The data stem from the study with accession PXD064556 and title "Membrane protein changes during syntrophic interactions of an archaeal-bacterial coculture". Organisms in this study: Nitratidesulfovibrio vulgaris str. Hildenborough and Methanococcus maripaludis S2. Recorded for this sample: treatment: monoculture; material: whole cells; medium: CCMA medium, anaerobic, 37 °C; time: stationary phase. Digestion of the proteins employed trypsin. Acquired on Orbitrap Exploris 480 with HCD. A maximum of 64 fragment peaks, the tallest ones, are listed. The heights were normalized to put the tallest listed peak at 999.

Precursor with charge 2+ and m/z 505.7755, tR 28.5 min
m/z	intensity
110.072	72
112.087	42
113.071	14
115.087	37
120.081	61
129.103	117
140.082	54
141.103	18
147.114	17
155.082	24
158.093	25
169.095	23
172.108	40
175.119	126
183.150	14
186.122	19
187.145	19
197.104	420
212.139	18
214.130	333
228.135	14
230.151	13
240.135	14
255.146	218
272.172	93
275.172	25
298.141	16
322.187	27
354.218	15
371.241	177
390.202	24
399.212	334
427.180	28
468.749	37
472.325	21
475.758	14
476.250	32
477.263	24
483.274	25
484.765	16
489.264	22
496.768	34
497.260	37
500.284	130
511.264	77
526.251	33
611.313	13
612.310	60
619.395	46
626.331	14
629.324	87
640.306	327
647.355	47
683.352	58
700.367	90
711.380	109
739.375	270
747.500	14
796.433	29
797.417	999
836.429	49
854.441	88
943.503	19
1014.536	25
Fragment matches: imm. R-NH3 (112.087), y1-NH3+ (158.093), y1+ (175.119), b2-NH3+ (197.104), b2+ (214.130), y2-NH3+ (255.146), y2+ (272.172), internal PAE (298.141), y3-NH3+ (354.218), y3+ (371.241), y7++ (399.212), internal PAEE (427.180), y8-NH3++ (468.749), y8++ (477.263), prec-H2O++ (496.768), prec-NH3++ (497.260), y4+ (500.284), b5+ (511.264), internal PAEEV (526.251), y5-H2O+ (611.313), a6+ (612.310), y5+ (629.324), b6+ (640.306), y6+ (700.367), a7+ (711.380), b7+ (739.375), y7+ (797.417), b8+ (836.429)
Candidate sequences:
1) GRPAEEVPR, probability 0.99
Mods: none | Bond coverage: 8 of 8 | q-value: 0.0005 | Source protein: F420-non-reducing hydrogenase subunit alpha (vhuA, Q6LWL5) | Location: 47-55 | Species: Methanococcus maripaludis | Specificity: one end was not made by the enzyme